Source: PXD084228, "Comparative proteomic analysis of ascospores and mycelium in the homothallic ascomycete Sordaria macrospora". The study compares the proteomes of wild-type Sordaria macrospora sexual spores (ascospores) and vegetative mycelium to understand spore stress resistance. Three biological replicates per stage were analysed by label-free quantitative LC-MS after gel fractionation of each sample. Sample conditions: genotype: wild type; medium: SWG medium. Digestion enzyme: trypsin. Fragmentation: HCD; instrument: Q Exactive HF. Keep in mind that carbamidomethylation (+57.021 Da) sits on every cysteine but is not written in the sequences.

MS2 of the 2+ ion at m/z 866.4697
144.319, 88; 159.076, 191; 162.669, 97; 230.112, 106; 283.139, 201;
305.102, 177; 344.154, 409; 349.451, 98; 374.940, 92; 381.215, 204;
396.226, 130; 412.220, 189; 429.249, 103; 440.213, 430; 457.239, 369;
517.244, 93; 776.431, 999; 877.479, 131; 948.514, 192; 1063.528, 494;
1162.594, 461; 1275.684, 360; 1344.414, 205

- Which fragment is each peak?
  y7 at 776.431, y10 at 1063.528, y11 at 1162.594, b5-NH3 at 440.213, b4 at 344.154, b5 at 457.239, y12 at 1275.684, y3 at 381.215, int. PGQ at 283.139, y9 at 948.514, b2 at 159.076, y8 at 877.479, b3 at 230.112

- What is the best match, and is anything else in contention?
  TGANILVDATPGQLFSK - 99%

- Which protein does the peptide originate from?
  Ribosome assembly protein 1 (SMACR_00094, A0A8S8ZSA5), residues 830 to 846.

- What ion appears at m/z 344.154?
  That's b4 at m/z 344.154, in other words the first 4 residues (TGAN), charge 1+.